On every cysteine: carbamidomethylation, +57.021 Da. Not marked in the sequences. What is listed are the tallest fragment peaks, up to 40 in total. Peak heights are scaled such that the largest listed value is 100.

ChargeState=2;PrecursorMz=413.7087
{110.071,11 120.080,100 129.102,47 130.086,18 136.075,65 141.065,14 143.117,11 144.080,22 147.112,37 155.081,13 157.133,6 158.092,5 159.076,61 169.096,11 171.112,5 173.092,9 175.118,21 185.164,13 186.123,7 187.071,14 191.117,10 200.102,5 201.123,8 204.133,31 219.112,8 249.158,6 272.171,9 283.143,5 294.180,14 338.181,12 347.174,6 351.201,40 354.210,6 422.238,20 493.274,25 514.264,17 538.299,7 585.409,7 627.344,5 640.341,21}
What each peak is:
- imm(F), 120.08
- a2, 159.08
- y1-H2O, 129.10
- y3, 351.20
- y1, 147.11
- y5, 493.27
- y6, 640.34
- y4, 422.24
- y1-NH3, 130.09
- b2, 187.07
- y2, 294.18
- internal-AF-CO, 191.12
- internal-AF, 219.11
- internal-AAG, 200.10
Peptide: DAFAAGFK [0.99]
Modified residues: none
Formula: C39H55N9O11
Monoisotopic mass: 825.4021 Da
Share of listed intensity explained: 56%
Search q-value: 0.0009

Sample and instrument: Sample details: organism: human gut metagenome; material: feces (ex vivo cultured gut microbiota). The protein sample was treated with trypsin for digestion. Which instrument and fragmentation? Orbitrap Exploris 480 and HCD.